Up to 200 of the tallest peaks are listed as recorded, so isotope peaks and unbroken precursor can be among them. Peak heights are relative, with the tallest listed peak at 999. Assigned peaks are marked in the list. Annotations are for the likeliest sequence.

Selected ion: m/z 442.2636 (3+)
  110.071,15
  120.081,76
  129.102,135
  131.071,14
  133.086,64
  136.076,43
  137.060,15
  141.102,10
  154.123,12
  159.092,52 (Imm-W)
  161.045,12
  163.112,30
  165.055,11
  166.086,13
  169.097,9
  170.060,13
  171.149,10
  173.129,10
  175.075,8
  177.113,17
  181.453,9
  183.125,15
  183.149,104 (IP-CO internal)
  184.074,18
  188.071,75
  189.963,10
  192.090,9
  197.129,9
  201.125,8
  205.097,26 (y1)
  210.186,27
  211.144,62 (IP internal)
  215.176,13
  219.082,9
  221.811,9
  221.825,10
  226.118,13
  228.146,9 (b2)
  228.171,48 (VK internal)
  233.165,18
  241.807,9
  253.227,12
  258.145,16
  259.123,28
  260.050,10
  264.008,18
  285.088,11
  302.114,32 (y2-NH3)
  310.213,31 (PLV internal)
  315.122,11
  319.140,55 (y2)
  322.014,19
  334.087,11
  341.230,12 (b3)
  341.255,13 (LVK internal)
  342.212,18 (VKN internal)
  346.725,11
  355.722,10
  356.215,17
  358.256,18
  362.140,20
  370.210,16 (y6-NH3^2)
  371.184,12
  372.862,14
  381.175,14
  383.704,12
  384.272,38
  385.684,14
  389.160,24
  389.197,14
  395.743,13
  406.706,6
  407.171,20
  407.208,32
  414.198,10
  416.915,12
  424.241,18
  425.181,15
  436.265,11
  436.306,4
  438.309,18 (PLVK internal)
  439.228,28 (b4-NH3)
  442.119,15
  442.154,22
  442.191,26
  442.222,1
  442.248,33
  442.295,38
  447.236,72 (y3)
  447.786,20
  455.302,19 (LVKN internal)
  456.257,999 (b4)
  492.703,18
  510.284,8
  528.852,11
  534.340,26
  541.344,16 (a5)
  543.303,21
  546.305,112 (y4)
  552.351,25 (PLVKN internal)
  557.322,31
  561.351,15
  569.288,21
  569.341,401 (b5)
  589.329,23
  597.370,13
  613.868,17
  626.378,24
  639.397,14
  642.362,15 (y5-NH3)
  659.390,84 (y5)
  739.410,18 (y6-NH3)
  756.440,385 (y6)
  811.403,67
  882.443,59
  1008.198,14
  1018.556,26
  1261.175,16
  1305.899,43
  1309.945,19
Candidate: RALDIPLVKNW
How sure: 0.99
Mods: none | Chemical formula: C62H101N17O15 | Calculated monoisotopic mass: 1323.7663 Da | Precursor mass error: +2.0 ppm | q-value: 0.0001 | Protein: Pre-mRNA-processing-splicing factor 8 (PRPF8, Q6P2Q9) | Precursor neutral mass: 1323.769 Da | Stretches of unproven order: R1-A2

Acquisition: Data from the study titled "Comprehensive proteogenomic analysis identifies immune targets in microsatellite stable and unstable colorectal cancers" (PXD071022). The biological material was derived from Homo sapiens. Sample conditions: material: primary tumor tissue (colon); clinical group: colorectal adenocarcinoma; extract: HLA class I peptides (W6/32 immunoprecipitation). Sample preparation did not include digestion with a protease. Spectra from Orbitrap Ascend.